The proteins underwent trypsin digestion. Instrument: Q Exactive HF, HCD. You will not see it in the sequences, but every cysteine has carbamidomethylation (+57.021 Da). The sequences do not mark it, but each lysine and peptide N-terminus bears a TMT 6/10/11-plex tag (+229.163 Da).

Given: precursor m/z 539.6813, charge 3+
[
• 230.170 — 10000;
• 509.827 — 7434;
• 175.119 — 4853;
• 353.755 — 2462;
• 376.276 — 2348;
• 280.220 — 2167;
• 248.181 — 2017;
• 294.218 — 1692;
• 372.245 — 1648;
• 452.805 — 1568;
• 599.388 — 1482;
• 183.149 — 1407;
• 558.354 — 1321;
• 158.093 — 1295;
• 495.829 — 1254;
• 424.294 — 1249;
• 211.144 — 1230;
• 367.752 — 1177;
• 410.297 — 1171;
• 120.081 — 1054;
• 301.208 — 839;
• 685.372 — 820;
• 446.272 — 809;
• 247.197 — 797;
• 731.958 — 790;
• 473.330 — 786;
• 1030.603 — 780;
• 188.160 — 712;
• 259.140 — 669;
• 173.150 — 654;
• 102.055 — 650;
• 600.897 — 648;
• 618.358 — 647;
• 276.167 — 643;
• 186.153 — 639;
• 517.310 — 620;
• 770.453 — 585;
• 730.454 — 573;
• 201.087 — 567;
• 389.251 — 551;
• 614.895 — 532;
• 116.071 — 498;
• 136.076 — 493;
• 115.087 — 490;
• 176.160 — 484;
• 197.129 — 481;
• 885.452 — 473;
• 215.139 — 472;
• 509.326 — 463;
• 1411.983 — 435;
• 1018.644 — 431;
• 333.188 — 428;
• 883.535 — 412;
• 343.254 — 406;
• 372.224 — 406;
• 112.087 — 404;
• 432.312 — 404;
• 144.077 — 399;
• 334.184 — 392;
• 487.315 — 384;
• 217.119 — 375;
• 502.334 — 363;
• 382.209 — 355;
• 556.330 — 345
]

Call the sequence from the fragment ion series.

A neutral mass of 1616.022 Da follows from the precursor at m/z 539.6813 with charge 3+.

From a start of water plus a proton (19.018), the y ions read from the C-terminal end:
y1 175.119: +156.101 = R
y2 276.167: +101.048 = T
y3 389.251: +113.084 = L/I
y4 502.334: +113.083 = L/I
y5 599.388: +97.054 = P
y7 770.453: +171.065 = possibly G + N (order not shown)
y8 883.535: +113.082 = L/I
y9 1030.603: +147.068 = F
The whole peptide (MH+) lies 586.43 above the last y ion, matching K(+229.16) with the terminal +229.16

Reading, N- to C-terminus: KFL(171.065 Da)PLLTR (unresolved stretches are given as masses). Any L could be I.

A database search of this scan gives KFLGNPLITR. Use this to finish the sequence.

Gap 171.065 -> GN (171.064)
Peptide mass: 1616.018 Da (calculated).

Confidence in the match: 0.99
What each peak is: y1 (175.119), y2 (276.167), y3 (389.251), y4 (502.334), y5 (599.388), y7 (770.453), y8 (883.535), y9 (1030.603), b1^2+ (294.218), b2^2+ (367.752), b3^2+ (424.294), b4^2+ (452.805), b5 (1018.644), b5^2+ (509.827), b6^2+ (558.354), b7^2+ (614.895), y1-NH3 (158.093), y2-NH3 (259.140), y3-NH3 (372.224), int(LGNP) (382.209), imm(R-NH3) (112.087), imm(F) (120.081), tag ion (230.170)